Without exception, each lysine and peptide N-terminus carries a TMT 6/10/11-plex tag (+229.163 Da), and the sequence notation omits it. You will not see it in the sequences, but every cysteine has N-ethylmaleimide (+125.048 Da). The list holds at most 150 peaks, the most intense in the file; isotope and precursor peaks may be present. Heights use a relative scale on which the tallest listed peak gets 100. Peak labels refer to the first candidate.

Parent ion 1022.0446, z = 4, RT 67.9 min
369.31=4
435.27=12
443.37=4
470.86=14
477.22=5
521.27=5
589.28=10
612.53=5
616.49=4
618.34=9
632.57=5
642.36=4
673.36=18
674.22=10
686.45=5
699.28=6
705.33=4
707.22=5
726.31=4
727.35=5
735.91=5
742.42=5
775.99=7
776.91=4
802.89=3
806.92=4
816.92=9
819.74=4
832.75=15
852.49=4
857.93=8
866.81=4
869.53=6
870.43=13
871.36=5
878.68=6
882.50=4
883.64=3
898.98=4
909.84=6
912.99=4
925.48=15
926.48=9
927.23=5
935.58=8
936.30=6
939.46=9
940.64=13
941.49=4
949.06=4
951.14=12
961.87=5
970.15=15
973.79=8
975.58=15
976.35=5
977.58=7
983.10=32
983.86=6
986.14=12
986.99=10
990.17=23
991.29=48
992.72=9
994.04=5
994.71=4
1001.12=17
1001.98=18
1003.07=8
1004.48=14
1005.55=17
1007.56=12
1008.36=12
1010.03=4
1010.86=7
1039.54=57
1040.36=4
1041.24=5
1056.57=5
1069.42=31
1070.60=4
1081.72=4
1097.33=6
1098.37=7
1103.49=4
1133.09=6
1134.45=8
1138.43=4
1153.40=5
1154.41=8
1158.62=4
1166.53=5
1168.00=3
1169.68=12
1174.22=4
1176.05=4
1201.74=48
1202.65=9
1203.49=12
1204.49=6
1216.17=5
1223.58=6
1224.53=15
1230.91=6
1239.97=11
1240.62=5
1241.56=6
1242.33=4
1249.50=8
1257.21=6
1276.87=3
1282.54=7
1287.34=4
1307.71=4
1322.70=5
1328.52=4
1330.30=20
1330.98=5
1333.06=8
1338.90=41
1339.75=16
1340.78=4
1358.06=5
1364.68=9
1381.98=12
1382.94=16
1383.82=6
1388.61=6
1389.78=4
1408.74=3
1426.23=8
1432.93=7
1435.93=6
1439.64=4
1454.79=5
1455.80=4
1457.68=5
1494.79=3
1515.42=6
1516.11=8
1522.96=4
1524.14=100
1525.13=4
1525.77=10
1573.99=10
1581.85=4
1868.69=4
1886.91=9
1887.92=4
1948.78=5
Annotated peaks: 369.31 y3 +PPR | 1223.58 y10 | 1948.78 y18 | 1239.97 y21^2 +ATK | 1338.90 y23^2 +PT | 951.14 y25^3 +SS | 1524.14 y27^2 +PV | 673.36 b4 | 869.53 b6 +PV | 435.27 b6^2 | 940.64 b7 +A | 1039.54 b8 +V | 1322.70 b11 +PVS | 1069.42 b17^2 | 1364.68 y12-NH3 | 852.49 b6-NH3 | 674.22 b4 isotope | 941.49 b7 isotope | 1040.36 b8 isotope
Peptide: DTLNPVAVPVSSPTATKPSPANTASPCTSNINPPR
Match probability: 0.90
Modifications: only the fixed ones; Molecular formula: C171[13C]8H292N46[15N]2O58S; Calculated monoisotopic mass: 4084.1305 Da; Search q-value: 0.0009; Protein: La-related protein 4 (Larp4, Q8BWW4); Position in protein: 568-602

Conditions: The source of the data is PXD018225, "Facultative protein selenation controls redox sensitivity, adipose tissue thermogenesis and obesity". The sample was taken from Mus musculus. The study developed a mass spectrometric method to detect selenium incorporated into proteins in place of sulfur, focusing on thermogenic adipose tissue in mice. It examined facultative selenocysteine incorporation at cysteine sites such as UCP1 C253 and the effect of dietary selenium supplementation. The digest was prepared with trypsin. Setup: LTQ Orbitrap Velos, CID. MS2 resolution: low (0.5 m/z tolerance).